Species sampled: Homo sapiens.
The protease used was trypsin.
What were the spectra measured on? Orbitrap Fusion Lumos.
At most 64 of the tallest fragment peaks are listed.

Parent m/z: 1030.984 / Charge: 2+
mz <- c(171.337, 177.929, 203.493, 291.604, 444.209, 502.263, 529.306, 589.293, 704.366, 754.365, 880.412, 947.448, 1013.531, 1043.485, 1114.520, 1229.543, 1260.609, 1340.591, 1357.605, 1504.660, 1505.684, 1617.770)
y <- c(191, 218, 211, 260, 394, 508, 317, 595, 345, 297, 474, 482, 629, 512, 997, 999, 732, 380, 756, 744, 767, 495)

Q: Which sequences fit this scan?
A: KAEDLFQDAYYQSPETR [high, 99%]

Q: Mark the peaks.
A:
- 502.263: y_4
- 589.293: y_5
- 880.412: y_7
- 1043.485: y_8
- 1114.520: y_9
- 1229.543: y_10
- 1357.605: y_11
- 1504.660: y_12
- 1617.770: y_13
- 444.209: b_4
- 704.366: b_6
- 947.448: b_8
- 1340.591: y_11-17

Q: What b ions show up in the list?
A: b4, b6 and b8.

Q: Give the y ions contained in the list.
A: y4, y5, y7, y8, y9, y10, y11, y12 and y13.